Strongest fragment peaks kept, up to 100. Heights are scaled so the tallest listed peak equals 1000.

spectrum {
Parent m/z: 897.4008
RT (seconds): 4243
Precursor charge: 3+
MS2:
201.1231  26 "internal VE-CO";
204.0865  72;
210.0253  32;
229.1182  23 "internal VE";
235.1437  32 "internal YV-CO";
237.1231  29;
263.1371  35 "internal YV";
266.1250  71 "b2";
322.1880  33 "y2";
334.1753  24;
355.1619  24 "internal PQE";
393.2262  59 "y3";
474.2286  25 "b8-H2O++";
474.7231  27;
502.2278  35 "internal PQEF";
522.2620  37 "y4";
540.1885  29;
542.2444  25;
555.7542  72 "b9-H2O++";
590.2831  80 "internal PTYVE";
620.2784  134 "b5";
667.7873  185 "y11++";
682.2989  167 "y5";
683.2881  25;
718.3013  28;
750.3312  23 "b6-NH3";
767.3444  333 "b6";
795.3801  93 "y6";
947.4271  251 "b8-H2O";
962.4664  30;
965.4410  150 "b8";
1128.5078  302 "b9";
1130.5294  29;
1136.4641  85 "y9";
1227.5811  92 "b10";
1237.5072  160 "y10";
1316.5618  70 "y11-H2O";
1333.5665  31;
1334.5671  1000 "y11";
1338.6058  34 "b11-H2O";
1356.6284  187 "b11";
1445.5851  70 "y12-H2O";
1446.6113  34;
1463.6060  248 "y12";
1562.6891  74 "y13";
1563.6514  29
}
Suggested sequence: HQPQEFPTYVEPTN(-nh3)DEIC(cam)EAFR
Conf.: 0.70
Precursor neutral mass: 2689.181 Da

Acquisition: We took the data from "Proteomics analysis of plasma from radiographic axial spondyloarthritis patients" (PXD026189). The sample was taken from Homo sapiens. Conditions of this sample: material: depleted plasma; treatment: adalimumab; clinical group: axial spondyloarthritis, non-responder. Peptides were generated by digestion with trypsin. Source instrument: Q Exactive HF.